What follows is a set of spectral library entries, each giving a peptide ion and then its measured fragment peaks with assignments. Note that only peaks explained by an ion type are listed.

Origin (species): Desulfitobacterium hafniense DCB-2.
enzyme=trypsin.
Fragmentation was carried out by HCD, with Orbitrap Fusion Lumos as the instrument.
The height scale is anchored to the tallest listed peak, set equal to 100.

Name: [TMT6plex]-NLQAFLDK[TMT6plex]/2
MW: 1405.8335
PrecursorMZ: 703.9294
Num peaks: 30
120.082 4 imm(F)
200.104 2 int. QA
230.172 100 cleaved tag
242.152 5 int. LQ
313.189 3 int. LQA
316.221 16 a1
344.216 59 b1
376.279 78 y1
429.306 22 a2
457.301 39 b2
491.307 19 y2
557.366 13 a3
568.335 4 b3-NH3
585.361 58 b3
604.392 21 y3
628.404 8 a4
656.399 40 b4
695.417 12 prec-NH3^2
751.462 23 y4
775.473 11 a5
803.468 33 b5
822.499 33 y5
888.560 2 a6
916.553 14 b6
932.549 3 y6-H2O
933.533 10 y6-NH3
950.558 16 y6
1014.554 7 b7-NH3
1031.581 32 b7
1063.643 13 y7
Confidence in the match: 99%